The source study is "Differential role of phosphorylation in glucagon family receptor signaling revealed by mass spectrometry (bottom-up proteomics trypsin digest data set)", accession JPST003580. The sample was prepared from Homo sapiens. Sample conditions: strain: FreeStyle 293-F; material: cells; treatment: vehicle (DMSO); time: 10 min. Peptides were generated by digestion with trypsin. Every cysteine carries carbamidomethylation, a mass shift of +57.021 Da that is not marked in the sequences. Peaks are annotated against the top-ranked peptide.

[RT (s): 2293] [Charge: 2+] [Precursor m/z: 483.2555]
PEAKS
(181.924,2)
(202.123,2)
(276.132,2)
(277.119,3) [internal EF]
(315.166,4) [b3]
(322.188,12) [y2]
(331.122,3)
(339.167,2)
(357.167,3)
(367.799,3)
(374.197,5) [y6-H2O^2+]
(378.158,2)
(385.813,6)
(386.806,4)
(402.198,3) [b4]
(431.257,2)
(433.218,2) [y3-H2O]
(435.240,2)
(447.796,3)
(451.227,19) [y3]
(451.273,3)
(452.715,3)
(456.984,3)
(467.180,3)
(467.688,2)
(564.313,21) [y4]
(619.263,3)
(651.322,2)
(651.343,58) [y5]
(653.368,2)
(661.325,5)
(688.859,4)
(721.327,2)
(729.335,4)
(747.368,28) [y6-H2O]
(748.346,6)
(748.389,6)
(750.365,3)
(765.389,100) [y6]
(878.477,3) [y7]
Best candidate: SLNSIEFR (confidence 0.99)
Molecular formula: C42H68N12O14; Error: -1.4 ppm; Intensity explained: 75%; Cleavages seen: 6 of 7; Order not fixed by the main ion series: F7-R8